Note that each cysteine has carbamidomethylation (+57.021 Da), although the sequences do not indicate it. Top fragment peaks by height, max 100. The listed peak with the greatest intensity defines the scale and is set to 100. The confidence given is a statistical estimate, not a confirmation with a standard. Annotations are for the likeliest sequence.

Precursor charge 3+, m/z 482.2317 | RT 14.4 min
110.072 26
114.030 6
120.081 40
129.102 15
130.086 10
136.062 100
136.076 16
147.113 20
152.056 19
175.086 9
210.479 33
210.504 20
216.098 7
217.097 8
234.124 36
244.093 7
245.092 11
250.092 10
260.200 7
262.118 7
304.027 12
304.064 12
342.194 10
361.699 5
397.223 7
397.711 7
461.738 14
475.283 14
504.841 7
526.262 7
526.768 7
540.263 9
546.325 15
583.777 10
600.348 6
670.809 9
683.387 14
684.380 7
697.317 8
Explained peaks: {"147.113": "y1 +K", "260.200": "y2 +L", "475.283": "y4 +SQ", "546.325": "y5 +A", "683.387": "y6 +H", "342.194": "y6(2+)", "262.118": "b2 +NF", "129.102": "y1-H2O", "130.086": "y1-NH3", "397.223": "y7-H2O(2+)", "397.711": "y7-NH3(2+)", "461.738": "y8-H2O(2+)", "526.262": "y9-H2O(2+)", "583.777": "y10-NH3(2+)", "245.092": "b2-NH3", "234.124": "a2", "216.098": "int(SQ)", "244.093": "int(NE)", "110.072": "Imm-H", "120.081": "Imm-F", "526.768": "y9-H2O(2+) iso1"}
Plausible peptides:
  NFNEEQHASQLK - very strong
Theoretical neutral mass: 1443.6743 Da
Error: -0.7 ppm
Bond coverage: 6 of 11
Species: Toxoplasma gondii
Neutral mass: 1443.673 Da

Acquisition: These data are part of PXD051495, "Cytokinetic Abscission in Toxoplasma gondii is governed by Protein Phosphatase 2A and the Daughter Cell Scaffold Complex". Sample species: Toxoplasma gondii. Digestion enzyme: trypsin. The peptides were measured on Q Exactive HF.